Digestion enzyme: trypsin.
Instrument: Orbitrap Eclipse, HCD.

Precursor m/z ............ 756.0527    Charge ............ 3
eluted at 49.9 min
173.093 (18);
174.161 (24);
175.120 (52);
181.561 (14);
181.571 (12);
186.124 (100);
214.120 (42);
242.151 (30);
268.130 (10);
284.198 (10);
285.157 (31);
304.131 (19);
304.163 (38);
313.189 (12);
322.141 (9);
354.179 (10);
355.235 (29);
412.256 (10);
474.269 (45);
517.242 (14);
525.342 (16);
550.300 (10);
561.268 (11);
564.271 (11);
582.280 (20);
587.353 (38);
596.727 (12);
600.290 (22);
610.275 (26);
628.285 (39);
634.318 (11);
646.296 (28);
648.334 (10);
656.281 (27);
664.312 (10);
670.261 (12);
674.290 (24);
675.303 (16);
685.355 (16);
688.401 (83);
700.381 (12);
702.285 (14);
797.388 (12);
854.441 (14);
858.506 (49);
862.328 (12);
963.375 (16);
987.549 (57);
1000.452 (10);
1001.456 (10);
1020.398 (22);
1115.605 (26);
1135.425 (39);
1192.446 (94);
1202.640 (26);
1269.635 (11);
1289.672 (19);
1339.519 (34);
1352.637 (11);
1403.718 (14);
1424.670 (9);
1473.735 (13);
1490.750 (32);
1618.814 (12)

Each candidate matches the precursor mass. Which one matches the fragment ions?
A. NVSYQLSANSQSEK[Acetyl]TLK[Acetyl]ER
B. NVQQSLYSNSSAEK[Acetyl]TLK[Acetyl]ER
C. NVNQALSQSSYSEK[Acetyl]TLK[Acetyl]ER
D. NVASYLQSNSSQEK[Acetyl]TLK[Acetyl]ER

D fits best. Matched b and y fragment ions: 11 for A, 8 for B, 8 for C and 16 for D.

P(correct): 90%
Explained peaks:
186.124 a2
688.401 y5
987.549 y7
175.120 y1
858.506 y6
474.269 y3
214.120 b2
587.353 y4
304.163 y2
1490.750 y12
285.157 b3
242.151 int. LQ
1115.605 y8
1202.640 y9
1289.672 y10
304.131 int. ASY-H2O
517.242 b5-H2O
1403.718 y11
1473.735 y12-NH3
1618.814 y13
354.179 b4-H2O
648.334 b6
268.130 b3-NH3
284.198 int. LK[Acetyl]
322.141 int. ASY